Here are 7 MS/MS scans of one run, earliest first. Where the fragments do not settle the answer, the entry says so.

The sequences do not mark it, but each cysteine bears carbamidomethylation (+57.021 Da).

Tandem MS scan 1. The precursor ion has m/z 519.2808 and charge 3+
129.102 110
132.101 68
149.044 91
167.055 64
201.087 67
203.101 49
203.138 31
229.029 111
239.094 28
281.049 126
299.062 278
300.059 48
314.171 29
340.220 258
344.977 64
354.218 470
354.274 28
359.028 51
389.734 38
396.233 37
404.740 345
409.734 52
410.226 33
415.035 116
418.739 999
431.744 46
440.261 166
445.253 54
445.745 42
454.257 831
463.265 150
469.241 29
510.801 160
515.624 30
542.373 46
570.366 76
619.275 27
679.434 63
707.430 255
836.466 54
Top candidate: unidentified

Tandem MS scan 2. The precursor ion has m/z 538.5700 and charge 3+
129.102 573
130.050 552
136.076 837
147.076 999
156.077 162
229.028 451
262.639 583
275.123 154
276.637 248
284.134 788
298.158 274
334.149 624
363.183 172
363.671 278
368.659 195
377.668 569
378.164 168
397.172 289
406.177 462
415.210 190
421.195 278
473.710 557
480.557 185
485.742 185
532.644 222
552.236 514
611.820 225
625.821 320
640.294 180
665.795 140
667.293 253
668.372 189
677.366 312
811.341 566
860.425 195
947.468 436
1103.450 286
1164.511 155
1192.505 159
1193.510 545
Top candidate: unknown

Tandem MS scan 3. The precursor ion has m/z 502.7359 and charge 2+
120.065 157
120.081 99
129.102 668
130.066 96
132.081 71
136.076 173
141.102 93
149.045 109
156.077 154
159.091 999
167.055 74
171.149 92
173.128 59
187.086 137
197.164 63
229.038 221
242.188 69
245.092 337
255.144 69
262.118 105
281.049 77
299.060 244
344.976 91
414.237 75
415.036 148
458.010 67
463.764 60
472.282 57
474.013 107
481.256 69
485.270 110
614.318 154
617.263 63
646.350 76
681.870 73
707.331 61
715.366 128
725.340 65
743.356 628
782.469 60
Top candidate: KGVEAEEWG
Assignment confidence: probable
Also possible: none in contention
Assigned peaks: [(159.09, "immonium W"), (262.12, "y_2"), (414.24, "b_4"), (485.27, "b_5"), (614.32, "b_6"), (715.37, "a_7"), (725.34, "b_7-H2O"), (743.36, "b_7")]

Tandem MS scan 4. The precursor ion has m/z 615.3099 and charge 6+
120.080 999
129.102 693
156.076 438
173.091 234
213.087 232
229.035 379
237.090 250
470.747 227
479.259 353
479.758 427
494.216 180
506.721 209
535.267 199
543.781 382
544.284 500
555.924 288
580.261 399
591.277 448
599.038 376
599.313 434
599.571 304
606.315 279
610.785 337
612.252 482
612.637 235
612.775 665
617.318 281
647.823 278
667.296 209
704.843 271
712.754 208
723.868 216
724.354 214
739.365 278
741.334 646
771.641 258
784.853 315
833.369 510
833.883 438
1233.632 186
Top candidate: unidentified

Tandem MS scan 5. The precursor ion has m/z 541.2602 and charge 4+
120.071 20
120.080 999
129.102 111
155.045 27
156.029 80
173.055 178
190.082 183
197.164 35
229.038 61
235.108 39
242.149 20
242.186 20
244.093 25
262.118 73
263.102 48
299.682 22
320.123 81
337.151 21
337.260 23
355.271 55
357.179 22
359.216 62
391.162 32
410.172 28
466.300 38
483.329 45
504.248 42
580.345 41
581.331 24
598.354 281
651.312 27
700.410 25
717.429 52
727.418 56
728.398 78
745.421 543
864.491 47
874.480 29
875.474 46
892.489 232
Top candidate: no confident match
Part of the spectrum fits: KLLQDFFNG (2+), giving y_2 190.08, b_2 242.19, y_3 337.15, b_3 355.27, b_4 483.33, b_5 598.35, b_6 745.42, b_7 892.49

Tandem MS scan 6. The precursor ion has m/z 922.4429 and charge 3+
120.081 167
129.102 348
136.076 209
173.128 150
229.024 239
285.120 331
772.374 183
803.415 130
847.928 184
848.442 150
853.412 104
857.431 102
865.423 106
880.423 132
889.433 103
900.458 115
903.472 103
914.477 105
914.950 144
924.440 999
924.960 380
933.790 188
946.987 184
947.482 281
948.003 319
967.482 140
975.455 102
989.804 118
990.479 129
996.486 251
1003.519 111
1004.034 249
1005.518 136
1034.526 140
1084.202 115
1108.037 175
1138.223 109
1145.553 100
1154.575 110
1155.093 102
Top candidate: none found

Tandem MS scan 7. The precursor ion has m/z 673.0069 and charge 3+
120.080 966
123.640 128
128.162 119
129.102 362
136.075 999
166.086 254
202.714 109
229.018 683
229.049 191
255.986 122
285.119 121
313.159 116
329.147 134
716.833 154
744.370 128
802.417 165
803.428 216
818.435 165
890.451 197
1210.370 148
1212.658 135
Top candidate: KYHLPYPEAIFEISYF
Assignment confidence: probable
Also possible: none in contention
Assigned peaks: [(120.08, "immonium F"), (136.08, "immonium Y"), (166.09, "y_1"), (329.15, "y_2"), (802.42, "b_6"), (1212.66, "b_10")]

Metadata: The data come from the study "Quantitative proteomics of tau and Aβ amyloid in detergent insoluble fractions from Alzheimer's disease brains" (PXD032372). The biological source of the sample is Homo sapiens. Sample details: material: frontal cortex; clinical group: Alzheimer's disease. Digestion: Lys-N. Setup: Orbitrap Eclipse, HCD.